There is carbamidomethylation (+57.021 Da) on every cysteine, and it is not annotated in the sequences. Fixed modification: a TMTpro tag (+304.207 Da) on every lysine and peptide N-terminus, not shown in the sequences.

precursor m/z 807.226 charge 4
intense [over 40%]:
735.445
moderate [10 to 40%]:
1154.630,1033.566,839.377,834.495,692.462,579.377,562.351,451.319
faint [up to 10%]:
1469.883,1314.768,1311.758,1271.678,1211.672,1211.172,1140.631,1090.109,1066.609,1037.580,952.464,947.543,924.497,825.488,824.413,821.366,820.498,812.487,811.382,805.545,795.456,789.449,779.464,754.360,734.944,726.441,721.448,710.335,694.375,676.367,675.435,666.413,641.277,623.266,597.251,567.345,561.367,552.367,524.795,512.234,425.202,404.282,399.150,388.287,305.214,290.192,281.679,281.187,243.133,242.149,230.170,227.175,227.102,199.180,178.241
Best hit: VYVEELKPTPEGDLEILLQK
Posterior probability: 99%
Could also be: none found
Modifications: only the fixed ones
Share of listed intensity explained: 81%
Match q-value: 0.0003
Order not shown by the fragments: P8-T9, P10-E11, G12-D13
Peak annotations: 199.18 [internal IL-CO], 227.10 [internal PE], 227.18 [internal IL], 242.15 [internal LQ], 243.13 [internal EL], 281.68 [y2-NH3²⁺], 290.19 [y2²⁺], 305.21 [intact tag], 399.15 [internal PEGD], 404.28 [b1], 425.20 [internal PTPE], 451.32 [y1], 512.23 [internal PEGDL], 561.37 [y2-H2O], 562.35 [y2-NH3], 567.35 [b2], 579.38 [y2], 597.25 [internal PTPEGD], 641.28 [internal PEGDLE], 666.41 [b3], 675.44 [y3-NH3], 692.46 [y3], 726.44 [b7-H2O²⁺], 735.45 [b7²⁺], 795.46 [b4], 805.55 [y4], 825.49 [b9-H2O²⁺], 834.50 [b9²⁺], 924.50 [b5], 947.54 [b11²⁺], 1033.57 [b13²⁺], 1037.58 [b6], 1090.11 [b14²⁺], 1154.63 [b15²⁺], 1211.17 [b16²⁺], 1211.67 [b16²⁺ isotope], 1469.88 [b7]

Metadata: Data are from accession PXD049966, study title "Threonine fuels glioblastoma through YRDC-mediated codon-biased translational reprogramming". The biological source of the sample is Homo sapiens. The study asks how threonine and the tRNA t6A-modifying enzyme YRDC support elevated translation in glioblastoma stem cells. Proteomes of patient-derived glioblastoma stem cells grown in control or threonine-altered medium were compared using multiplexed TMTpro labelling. Cell pellets lysed in NP-40 buffer with protease and phosphatase inhibitors; 50 µg protein trypsin-digested, TMTpro labelled, fractionated, and analysed on an Orbitrap Fusion Lumos with MS2 acquisition. Sample details: strain: GSC456; material: glioblastoma stem cells; health: glioblastoma; fraction: 04. Protease: trypsin. The measurements used Orbitrap Fusion Lumos as the mass spectrometer and HCD for fragmentation.